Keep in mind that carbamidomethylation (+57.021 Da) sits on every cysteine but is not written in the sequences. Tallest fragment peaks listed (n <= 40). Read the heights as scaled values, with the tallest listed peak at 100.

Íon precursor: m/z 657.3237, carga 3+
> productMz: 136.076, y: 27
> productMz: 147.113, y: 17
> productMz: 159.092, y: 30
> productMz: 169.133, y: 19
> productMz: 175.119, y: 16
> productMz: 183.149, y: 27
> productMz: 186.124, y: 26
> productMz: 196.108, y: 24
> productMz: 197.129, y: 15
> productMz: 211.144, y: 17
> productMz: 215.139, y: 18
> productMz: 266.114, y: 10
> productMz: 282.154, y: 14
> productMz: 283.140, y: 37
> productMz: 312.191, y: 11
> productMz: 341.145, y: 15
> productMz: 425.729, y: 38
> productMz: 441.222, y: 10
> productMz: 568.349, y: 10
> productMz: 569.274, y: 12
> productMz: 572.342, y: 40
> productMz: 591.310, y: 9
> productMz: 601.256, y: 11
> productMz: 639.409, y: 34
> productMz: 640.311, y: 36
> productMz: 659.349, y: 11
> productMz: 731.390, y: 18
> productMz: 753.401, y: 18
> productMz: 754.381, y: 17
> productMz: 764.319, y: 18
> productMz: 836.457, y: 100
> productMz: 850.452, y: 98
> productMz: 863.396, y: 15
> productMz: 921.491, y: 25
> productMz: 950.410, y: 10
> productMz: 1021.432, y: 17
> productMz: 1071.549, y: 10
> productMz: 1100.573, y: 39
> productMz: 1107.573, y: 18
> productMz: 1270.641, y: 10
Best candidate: VPPDQYYWAPLAQHER
Estimated probability: 0.99
Lower-ranked matches: n/a
Chemical formula: C92H128N24O25; Calculated monoisotopic mass: 1968.9482 Da; Precursor mass error: +0.5 ppm; Backbone bonds with an ion: 10 of 15; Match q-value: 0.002; Observed mass: 1968.949 Da; Specificity: one end was not made by the enzyme; Order taken from the database: V1-P2, P3-Y6, H14-E15
Peak identities: [(850.45, "y7"), (425.73, "y7 2+"), (640.31, "y5"), (159.09, "imm. W"), (136.08, "imm. Y"), (183.15, "int. PL-CO"), (921.49, "y8"), (169.13, "a2"), (1107.57, "y9"), (753.40, "y6"), (211.14, "int. PL"), (175.12, "y1"), (197.13, "b2"), (341.15, "int. PDQ"), (863.40, "b7"), (569.27, "y4"), (441.22, "y3"), (1270.64, "y10")]

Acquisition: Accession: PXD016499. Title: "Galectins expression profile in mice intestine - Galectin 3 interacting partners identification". This one is from Mus musculus. Experimental condition: strain: C57BL/6; material: jejunum enterocytes. Protease used: trypsin. Fragmentation was done with HCD.